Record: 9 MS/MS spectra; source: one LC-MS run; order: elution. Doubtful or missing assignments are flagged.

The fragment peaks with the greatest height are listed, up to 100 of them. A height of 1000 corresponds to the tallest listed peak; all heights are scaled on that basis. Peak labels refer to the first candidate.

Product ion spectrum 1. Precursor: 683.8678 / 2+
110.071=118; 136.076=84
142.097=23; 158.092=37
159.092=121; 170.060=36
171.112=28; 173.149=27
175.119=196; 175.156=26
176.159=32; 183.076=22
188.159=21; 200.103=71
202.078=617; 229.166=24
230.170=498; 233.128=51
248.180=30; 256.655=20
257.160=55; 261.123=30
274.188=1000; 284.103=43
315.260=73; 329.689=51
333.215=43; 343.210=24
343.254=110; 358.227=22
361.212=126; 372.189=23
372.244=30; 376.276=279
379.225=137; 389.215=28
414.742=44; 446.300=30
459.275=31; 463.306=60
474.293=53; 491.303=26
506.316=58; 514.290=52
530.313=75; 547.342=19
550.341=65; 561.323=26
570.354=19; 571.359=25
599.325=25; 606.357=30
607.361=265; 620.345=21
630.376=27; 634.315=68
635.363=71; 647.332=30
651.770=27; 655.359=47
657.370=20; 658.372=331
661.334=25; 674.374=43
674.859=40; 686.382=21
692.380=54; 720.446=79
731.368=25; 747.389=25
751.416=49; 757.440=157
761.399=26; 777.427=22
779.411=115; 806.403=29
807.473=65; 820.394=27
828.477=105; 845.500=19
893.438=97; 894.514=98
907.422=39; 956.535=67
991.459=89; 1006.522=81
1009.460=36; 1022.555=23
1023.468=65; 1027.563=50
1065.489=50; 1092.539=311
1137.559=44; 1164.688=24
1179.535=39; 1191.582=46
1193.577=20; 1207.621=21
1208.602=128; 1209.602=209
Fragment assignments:
mz,ion
230.170,tag ion
376.276,y1
361.212,b1
893.438,y6
991.459,b7
1006.522,y7
474.293,b2
333.215,a1
674.859,precursor-H2O++
446.300,a2
806.403,y5
491.303,y2
561.323,b3
747.389,b5
731.368,y4-H2O
620.345,y3
Interpretation: [TMT6plex]-MISGEEDK[TMT6plex] - 0.90
Monoisotopic mass: 1365.7216 Da

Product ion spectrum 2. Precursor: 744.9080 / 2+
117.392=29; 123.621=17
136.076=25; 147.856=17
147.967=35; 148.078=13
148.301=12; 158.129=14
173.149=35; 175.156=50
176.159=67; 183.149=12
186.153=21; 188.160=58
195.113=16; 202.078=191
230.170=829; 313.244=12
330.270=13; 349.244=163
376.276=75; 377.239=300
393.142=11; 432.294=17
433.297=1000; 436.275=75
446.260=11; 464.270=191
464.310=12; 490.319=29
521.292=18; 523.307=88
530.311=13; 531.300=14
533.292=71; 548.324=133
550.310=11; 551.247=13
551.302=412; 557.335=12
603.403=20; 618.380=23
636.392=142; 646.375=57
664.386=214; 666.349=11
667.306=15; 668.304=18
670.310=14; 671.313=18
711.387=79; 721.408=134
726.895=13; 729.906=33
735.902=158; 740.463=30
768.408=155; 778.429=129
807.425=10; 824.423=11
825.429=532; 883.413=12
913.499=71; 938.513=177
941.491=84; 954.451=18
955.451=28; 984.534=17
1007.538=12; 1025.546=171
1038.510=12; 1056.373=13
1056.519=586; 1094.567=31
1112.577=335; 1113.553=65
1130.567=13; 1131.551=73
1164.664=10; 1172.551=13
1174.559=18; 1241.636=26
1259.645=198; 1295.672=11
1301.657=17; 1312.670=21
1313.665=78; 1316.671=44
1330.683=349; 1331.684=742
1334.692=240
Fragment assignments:
mz,ion
433.297,y2
230.170,tag ion
1056.519,b8
825.429,y6
551.302,b3
1112.577,y9
377.239,b1
664.386,b4
464.270,b2
938.513,y7
1025.546,y8
349.244,a1
735.902,precursor-H2O++
768.408,y5
636.392,a4
721.408,b5
548.324,y3
778.429,b6
523.307,a3
941.491,b7
711.387,y4
376.276,y1
436.275,a2
533.292,b3-H2O
913.499,a7
646.375,b4-H2O
1094.567,y9-H2O
136.076,Imm-Y
531.300,y3-NH3
530.311,y3-H2O
1038.510,b8-H2O
1007.538,y8-H2O
393.142,int. GGYD
446.260,b2-H2O
807.425,y6-H2O
Interpretation: [TMT6plex]-FSSIGGYDGK[TMT6plex] - 0.99
Monoisotopic mass: 1487.8026 Da

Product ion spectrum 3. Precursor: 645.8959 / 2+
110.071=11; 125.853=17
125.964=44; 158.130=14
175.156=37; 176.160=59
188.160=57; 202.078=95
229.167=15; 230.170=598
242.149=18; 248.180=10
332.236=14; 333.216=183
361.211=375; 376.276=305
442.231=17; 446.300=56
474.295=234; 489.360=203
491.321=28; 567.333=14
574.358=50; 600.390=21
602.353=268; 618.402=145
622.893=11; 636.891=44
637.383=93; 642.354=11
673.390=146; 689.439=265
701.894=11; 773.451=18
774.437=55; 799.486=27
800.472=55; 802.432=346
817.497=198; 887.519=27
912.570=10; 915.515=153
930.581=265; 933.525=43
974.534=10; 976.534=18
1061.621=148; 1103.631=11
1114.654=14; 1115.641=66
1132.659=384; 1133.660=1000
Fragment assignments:
mz,ion
230.170,tag ion
361.211,b1
802.432,b5
376.276,y1
602.353,b3
689.439,y4
930.581,y6
474.295,b2
489.360,y2
817.497,y5
333.216,a1
915.515,b6
673.390,b4
618.402,y3
637.383,precursor-NH3++
446.300,a2
774.437,a5
800.472,y5-NH3
574.358,a3
636.891,precursor-H2O++
887.519,a6
799.486,y5-H2O
600.390,y3-H2O
242.149,int. IQ
442.231,int. IQAE
912.570,y6-H2O
Interpretation: [TMT6plex]-MIQAEIK[TMT6plex] - 0.50; or [TMT6plex]-MLQAEIK[TMT6plex] - 0.50

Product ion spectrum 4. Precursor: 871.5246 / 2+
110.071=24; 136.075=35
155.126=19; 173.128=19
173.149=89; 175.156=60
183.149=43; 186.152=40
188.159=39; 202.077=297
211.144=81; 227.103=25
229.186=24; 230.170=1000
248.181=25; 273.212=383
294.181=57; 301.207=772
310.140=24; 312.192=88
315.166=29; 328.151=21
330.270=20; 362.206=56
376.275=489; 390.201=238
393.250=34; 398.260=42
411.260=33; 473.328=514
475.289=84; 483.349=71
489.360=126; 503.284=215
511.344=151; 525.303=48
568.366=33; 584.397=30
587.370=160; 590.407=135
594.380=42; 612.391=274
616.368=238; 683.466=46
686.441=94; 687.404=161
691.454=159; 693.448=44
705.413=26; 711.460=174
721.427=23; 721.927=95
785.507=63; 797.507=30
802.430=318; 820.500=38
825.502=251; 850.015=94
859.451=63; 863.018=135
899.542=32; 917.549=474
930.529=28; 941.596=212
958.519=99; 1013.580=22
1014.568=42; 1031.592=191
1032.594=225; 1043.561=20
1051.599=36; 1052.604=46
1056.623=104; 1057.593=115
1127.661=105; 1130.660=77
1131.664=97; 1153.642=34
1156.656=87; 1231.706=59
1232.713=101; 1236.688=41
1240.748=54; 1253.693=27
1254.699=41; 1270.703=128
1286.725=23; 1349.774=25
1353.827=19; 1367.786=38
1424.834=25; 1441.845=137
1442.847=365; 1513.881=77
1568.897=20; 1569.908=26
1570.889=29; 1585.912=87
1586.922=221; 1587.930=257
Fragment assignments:
mz,ion
230.170,tag ion
301.207,b1
376.275,y1
917.549,y6
273.212,a1
612.391,b4
825.502,b6
1032.594,y7 13C
1031.592,y7
711.460,b5
691.454,y4
511.344,b3
1441.845,y11
590.407,y3
863.018,precursor-NH3++
489.360,y2
1131.664,y8 13C
312.192,int. PLT
1130.660,y8
483.349,a3
1231.706,y9
294.181,int. PLT-H2O
525.303,int. PLTVN
1052.604,b8 13C
683.466,a5
693.448,b5-H2O
398.260,b2
594.380,b4-H2O
1014.568,y7-NH3
1254.699,b10 13C
820.500,y5
1051.599,b8
411.260,int. PLTV
899.542,y6-H2O
797.507,a6
584.397,a4
315.166,int. TVN
1253.693,b10
310.140,int. PET-H2O
721.427,y11++
1013.580,y7-H2O
328.151,int. PET
Interpretation: [TMT6plex]-APLTVNPETTIK[TMT6plex] - 0.99
Monoisotopic mass: 1741.0391 Da

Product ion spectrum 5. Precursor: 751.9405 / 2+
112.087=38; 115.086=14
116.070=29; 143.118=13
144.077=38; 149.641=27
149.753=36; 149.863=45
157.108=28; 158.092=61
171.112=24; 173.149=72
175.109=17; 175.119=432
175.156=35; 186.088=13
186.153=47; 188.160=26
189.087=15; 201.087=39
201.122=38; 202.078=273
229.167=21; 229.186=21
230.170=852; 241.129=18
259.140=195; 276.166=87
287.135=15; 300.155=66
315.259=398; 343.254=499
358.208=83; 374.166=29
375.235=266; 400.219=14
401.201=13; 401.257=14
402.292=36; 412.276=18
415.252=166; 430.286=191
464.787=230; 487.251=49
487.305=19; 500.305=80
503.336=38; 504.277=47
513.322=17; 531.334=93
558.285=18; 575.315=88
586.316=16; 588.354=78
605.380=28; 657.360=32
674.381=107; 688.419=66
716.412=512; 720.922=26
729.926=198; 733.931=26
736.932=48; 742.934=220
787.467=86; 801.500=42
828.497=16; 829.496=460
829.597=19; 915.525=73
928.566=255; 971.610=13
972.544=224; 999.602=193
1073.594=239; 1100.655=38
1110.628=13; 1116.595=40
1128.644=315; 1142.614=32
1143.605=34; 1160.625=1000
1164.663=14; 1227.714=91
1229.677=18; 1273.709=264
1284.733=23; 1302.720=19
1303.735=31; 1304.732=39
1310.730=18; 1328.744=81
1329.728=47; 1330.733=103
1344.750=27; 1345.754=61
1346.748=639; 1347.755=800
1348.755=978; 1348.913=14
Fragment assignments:
mz,ion
1160.625,y11
230.170,tag ion
716.412,b5
343.254,b1
829.496,b6
175.119,y1
315.259,a1
1128.644,b9
375.235,y3
928.566,b7
1073.594,y10
972.544,y9
742.934,precursor-H2O++
259.140,y2-NH3
999.602,b8
430.286,b2
674.381,y6
531.334,b3
1227.714,b10
575.315,y5
276.166,y2
787.467,y7
358.208,y3-NH3
588.354,b4
915.525,y8
688.419,a5
300.155,int. VAE
158.092,y1-NH3
487.251,y4-NH3
504.277,y4
801.500,a6
201.087,int. AE
112.087,Imm-R-NH3
201.122,int. VT
503.336,a3
1100.655,a9
402.292,a2
1143.605,y11-NH3
657.360,y6-NH3
1142.614,y11-H2O
374.166,int. STGQ
157.108,y1-H2O
171.112,int. VA
558.285,y5-NH3
412.276,b2-H2O
513.322,b3-H2O
287.135,int. TGQ
189.087,int. ST
400.219,int. TGQI
401.201,int. AEVT
143.118,int. VA-CO
1110.628,b9-H2O
186.088,int. GQ
971.610,a8
Interpretation: [TMT6plex]-ISTGQIVAEVTR - 0.99
Monoisotopic mass: 1501.8667 Da

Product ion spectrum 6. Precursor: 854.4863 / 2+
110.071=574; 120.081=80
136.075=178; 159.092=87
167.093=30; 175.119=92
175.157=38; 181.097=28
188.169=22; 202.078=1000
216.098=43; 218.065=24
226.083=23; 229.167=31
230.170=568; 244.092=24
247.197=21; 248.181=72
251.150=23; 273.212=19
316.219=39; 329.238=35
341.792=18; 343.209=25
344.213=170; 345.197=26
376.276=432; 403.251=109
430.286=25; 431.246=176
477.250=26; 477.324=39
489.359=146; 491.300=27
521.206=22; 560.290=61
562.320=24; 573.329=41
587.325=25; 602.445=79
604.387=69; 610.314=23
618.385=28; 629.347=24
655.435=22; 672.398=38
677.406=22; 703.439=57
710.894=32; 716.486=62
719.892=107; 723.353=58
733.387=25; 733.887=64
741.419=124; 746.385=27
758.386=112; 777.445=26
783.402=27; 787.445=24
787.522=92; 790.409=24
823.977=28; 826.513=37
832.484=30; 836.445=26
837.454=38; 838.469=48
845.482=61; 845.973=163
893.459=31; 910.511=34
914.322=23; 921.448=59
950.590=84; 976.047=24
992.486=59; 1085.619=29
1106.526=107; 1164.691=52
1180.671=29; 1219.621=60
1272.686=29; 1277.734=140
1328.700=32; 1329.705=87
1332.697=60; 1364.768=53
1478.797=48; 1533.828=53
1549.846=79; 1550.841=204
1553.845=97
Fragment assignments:
mz,ion
230.170,tag ion
376.276,y1
136.075,Imm-Y
431.246,b2
344.213,b1
845.973,precursor-NH3++
489.359,y2
1277.734,y9
758.386,b5
403.251,a2
1106.526,b8
787.522,y5
950.590,y6
602.445,y3
716.486,y4
845.482,precursor-H2O++
1219.621,b9
1332.697,b10
992.486,b7
921.448,b6
1364.768,y10
316.219,a1
893.459,a6
1180.671,y8
629.347,b4
Interpretation: [TMT6plex]-NSPTEYANLLK[TMT6plex] - 0.99
Monoisotopic mass: 1706.9609 Da

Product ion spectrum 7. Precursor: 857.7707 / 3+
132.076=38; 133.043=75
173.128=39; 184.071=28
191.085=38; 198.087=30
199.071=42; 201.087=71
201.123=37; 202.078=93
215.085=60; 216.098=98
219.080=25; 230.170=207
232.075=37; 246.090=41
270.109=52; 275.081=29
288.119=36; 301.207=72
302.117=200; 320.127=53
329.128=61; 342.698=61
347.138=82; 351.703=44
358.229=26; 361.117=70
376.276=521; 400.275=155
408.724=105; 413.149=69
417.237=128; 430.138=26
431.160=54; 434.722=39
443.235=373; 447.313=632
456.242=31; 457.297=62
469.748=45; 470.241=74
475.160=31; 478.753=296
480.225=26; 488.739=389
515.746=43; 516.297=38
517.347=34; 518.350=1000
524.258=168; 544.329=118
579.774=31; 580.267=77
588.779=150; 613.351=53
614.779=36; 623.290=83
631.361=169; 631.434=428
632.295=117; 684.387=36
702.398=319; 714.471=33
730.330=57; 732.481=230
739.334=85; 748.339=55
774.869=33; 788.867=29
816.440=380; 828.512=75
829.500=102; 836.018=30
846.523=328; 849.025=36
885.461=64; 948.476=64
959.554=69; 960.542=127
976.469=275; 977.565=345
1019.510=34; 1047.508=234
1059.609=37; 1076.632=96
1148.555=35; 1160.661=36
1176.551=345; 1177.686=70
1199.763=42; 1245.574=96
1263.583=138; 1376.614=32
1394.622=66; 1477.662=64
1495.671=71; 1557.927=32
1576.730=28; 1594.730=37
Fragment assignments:
mz,ion
518.350,y3
447.313,y2
376.276,y1
631.434,y4
816.440,b7
977.565,y7
1176.551,b10
846.523,y6
702.398,b6
976.469,b8
1047.508,b9
732.481,y5
230.170,tag ion
302.117,int. SMT-H2O
631.361,b5
400.275,b2
1263.583,b11
960.542,y7-NH3
544.329,b4
829.500,y6-NH3
216.098,int. NT
1076.632,y8
1245.574,b11-H2O
347.138,int. MNT
133.043,Imm-C(cam)
828.512,y6-H2O
301.207,b1
201.087,int. AE
1495.671,b13
1177.686,y9
361.117,int. C[Carbamidomethyl]AE
959.554,y7-H2O
1394.622,b12
1477.662,b13-H2O
948.476,a8
457.297,b3
329.128,int. MNT-H2O
613.351,b5-H2O
320.127,int. SMT
270.109,int. AES-H2O
246.090,int. MN
173.128,int. TV-CO
191.085,int. SM-CO
201.123,int. TV
1059.609,y8-NH3
1594.730,b14
232.075,int. C[Carbamidomethyl]A
288.119,int. AES
1160.661,y9-NH3
684.387,b6-H2O
1148.555,a10
1019.510,a9
714.471,y5-H2O
1376.614,b12-H2O
475.160,int. NC[Carbamidomethyl]AE
198.087,int. NT-H2O
275.081,int. NC[Carbamidomethyl]
1576.730,b14-H2O
358.229,y5-NH3++
219.080,int. SM
Interpretation: [TMT6plex]-AVGSSANC[Carbamidomethyl]AESMTVMNTIAAK[TMT6plex] - 0.99
Monoisotopic mass: 2570.2908 Da

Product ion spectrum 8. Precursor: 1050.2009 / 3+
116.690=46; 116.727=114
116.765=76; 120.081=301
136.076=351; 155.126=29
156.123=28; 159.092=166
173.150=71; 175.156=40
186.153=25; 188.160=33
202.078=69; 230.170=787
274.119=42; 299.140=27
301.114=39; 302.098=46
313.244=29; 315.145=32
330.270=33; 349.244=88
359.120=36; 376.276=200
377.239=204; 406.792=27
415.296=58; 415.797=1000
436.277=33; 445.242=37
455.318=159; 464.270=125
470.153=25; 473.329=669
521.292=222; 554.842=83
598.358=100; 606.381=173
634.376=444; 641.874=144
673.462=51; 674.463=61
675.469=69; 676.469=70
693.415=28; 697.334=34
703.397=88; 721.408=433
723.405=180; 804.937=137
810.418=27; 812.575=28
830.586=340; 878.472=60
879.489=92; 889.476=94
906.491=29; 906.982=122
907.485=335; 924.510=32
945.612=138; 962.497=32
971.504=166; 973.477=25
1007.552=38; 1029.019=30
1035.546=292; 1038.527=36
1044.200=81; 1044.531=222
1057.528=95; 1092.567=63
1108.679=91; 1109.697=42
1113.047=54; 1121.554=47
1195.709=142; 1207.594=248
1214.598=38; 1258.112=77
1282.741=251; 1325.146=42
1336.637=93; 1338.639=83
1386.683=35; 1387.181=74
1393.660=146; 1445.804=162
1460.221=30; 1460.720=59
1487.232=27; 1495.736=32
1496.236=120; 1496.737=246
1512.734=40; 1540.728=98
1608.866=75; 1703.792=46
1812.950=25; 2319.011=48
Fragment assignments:
mz,ion
415.797,y3++
230.170,tag ion
473.329,y2
634.376,b4
721.408,b5
136.076,Imm-Y
830.586,y3
907.485,b6
120.081,Imm-F
1035.546,b7
1282.741,y7
1207.594,b9
1044.531,precursor-NH3+++
521.292,b3
377.239,b1
376.276,y1
723.405,y8++
606.381,a4
159.092,Imm-W
971.504,y12++
1445.804,y8
455.318,y2-H2O
1393.660,b11
641.874,y7++
1195.709,y6
945.612,y4
804.937,y9++
464.270,b2
906.982,y11++
598.358,y6++
1540.728,b12
1057.528,y14++
889.476,b6-H2O
1336.637,b10
879.489,a6
1108.679,y5
349.244,a1
703.397,b5-H2O
554.842,y5++
1338.639,b19++
1044.200,precursor-H2O+++
1258.112,y17++
1608.866,y9
1387.181,y20++ 13C
1092.567,b8
878.472,y10++
1113.047,y15-NH3++
2319.011,b18
1121.554,y15++
1703.792,b13
302.098,int. GDE
274.119,int. SW
1512.734,a12
301.114,int. QGD
1214.598,y16++
1007.552,a7
359.120,int. GDEG
1386.683,y20++
436.277,a2
315.145,int. WQ
962.497,y12-H2O++
1029.019,y13++
812.575,y3-H2O
693.415,a5
1812.950,y11
Interpretation: [TMT6plex]-FSGISWQGDEGFYYSSYDK[TMT6plex]PK[TMT6plex] - 0.99
Monoisotopic mass: 3147.5798 Da

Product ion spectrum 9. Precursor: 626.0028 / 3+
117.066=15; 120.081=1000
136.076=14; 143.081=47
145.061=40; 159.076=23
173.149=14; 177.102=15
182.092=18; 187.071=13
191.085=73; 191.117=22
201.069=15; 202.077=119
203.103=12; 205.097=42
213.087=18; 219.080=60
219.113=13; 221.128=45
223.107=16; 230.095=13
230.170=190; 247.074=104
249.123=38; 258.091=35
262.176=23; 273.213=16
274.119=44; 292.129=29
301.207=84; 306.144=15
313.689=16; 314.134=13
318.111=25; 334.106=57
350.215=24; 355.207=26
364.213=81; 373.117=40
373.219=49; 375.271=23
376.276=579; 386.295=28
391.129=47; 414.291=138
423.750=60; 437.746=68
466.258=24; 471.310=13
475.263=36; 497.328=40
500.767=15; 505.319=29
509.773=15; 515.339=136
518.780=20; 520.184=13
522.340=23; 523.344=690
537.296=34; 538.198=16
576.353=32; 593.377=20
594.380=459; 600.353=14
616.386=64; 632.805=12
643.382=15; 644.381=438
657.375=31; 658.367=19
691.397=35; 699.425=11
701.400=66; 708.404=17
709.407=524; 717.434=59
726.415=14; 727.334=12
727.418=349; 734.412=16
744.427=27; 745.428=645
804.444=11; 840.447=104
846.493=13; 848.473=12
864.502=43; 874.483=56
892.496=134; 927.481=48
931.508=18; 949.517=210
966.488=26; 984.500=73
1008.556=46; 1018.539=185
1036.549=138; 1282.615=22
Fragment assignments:
mz,ion
120.081,Imm-F
523.344,y2
745.428,b5
376.276,y1
709.407,y4
594.380,y3
644.381,b4
727.418,b5-H2O
949.517,b7
230.170,tag ion
1018.539,b8-H2O
414.291,b2
1036.549,b8
515.339,b3
892.496,b6
247.074,int. MD
840.447,y5
301.207,b1
984.500,y7
191.085,int. SM-CO
616.386,a4
219.080,int. SM
717.434,a5
334.106,int. SMD
874.483,b6-H2O
927.481,y6
391.129,int. GSMD
1008.556,a8
221.128,int. TF-CO
274.119,int. FGS-H2O
864.502,a6
205.097,int. FG
497.328,b3-H2O
145.061,int. GS
249.123,int. TF
691.397,y4-H2O
292.129,int. FGS
386.295,a2
966.488,y7-H2O
355.207,y4++
318.111,int. MDA
159.076,int. DA-CO
262.176,y2++
1282.615,b10
191.117,int. AF-CO
931.508,b7-H2O
273.213,a1
117.066,int. GS-CO
306.144,int. TFG
201.069,int. SM-H2O
177.102,int. FG-CO
219.113,int. AF
187.071,int. DA
Interpretation: [TMT6plex]-AITETFGSMDAFK[TMT6plex] - 0.99
Monoisotopic mass: 1874.9854 Da

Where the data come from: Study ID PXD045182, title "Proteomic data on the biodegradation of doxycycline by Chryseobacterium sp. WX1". Source organism: Chryseobacterium sp. P567. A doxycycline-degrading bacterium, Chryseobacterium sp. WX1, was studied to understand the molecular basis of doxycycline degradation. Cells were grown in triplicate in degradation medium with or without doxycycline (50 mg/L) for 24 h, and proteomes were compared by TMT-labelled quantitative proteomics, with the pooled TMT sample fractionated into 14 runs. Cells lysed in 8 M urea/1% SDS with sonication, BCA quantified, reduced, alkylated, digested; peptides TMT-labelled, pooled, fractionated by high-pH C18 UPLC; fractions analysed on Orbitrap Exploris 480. Sample conditions: strain: WX1; material: cells; time: 24 h; medium: doxycycline degradation medium. Digestion protease: trypsin. Data were collected with HCD fragmentation on Orbitrap Exploris 480.